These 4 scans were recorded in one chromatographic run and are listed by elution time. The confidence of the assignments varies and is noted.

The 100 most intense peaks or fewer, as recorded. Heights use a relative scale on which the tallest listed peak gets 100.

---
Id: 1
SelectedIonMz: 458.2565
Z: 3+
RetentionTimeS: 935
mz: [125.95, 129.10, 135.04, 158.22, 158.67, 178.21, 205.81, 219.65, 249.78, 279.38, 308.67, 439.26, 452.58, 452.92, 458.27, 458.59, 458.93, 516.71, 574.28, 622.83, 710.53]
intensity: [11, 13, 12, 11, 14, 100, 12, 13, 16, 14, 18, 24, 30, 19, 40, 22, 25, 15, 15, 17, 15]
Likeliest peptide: KKK[GG]EESEKPR
Confidence: possible, 40%
Also possible: KK[GG]KEESEKPR [unlikely, 35%]; KKKEESEK[GG]PR [unlikely, 10%]; something unlisted [unlikely, 15%]
Too few site-determining ions to place the modification firmly.
Precursor neutral mass: 1371.748 Da
Fragment annotation (first sequence): [(129.10, "b2++"), (308.67, "y5++"), (452.58, "parent-NH3+++"), (452.92, "parent-NH3+++ 13C"), (622.83, "y9++")]

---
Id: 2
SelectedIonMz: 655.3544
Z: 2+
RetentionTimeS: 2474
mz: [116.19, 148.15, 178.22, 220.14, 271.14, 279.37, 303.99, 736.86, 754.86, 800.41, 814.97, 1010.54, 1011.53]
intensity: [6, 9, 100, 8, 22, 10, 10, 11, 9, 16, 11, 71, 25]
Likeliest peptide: GK[GG]PLPEYHVR
Confidence: possible, 60%
Also possible: something unlisted [possible, 40%]
Precursor neutral mass: 1308.694 Da
Fragment annotation: [(800.41, "y6"), (1010.54, "y8")]

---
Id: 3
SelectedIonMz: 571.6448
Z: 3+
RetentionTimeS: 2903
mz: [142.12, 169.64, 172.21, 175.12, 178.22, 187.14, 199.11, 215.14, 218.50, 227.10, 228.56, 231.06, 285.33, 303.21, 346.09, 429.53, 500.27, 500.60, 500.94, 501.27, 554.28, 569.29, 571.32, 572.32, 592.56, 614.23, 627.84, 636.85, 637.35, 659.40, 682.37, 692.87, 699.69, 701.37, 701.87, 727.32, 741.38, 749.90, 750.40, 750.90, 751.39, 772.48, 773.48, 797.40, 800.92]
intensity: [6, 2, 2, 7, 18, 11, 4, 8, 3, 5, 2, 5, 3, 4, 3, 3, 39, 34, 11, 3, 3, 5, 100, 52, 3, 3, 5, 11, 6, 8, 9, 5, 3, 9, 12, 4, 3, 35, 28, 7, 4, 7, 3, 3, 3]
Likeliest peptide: LTPEEEEILNK[GG]KR
Confidence: probable, 90%
Also possible: LTPEEEEILNKK[GG]R [unlikely, 5%]
Too few site-determining ions to place the modification firmly.
Chemical formula: C73H125N21O26
Theoretical neutral mass: 1711.9105 Da
Error: +1.2 ppm
Precursor neutral mass: 1711.913 Da
Fragment annotation (first sequence): [(175.12, "y1"), (187.14, "a2"), (199.11, "internal TP"), (215.14, "b2"), (227.10, "internal PE"), (303.21, "y2"), (500.27, "y11+++"), (500.60, "y11+++ 13C"), (500.94, "y11+++ 13C2"), (501.27, "y11+++ 13C3"), (614.23, "internal PEEEE"), (627.84, "y9-H2O++"), (636.85, "y9++"), (637.35, "y9++ 13C"), (659.40, "y4"), (692.87, "y10-NH3++"), (701.37, "y10++"), (701.87, "y10++ 13C"), (741.38, "y11-NH3++"), (749.90, "y11++"), (750.40, "y11++ 13C"), (750.90, "y11++ 13C2"), (751.39, "y11++ 13C3"), (772.48, "y5")]

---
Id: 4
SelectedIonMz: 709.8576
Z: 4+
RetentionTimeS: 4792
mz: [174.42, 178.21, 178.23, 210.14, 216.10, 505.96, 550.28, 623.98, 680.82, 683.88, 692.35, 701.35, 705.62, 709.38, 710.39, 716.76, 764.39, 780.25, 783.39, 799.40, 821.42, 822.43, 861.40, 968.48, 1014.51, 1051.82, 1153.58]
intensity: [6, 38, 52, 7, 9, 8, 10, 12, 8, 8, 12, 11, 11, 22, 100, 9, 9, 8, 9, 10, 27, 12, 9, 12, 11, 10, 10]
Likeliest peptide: KTNVFNATFHIWHSGQFGTINNFR
Confidence: possible, 60%
Also possible: something unlisted [possible, 40%]
Precursor neutral mass: 2835.401 Da
Fragment annotation: [(550.28, "y4"), (680.82, "y12-NH3++"), (764.39, "y6"), (821.42, "y7"), (822.43, "y7 13C"), (968.48, "y8"), (1153.58, "y10")]

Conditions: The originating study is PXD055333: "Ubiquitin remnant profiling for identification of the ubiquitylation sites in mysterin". The sample originates from Homo sapiens. Experimental condition: strain: HEK293T; material: cells; genotype: mysterin RING finger and RZ finger mutant (H4014N/H4509A) overexpression; extract: K-ε-GG ubiquitin remnant peptide enrichment. The digestion used trypsin. Instrument: Orbitrap Fusion Lumos (fragmentation by HCD).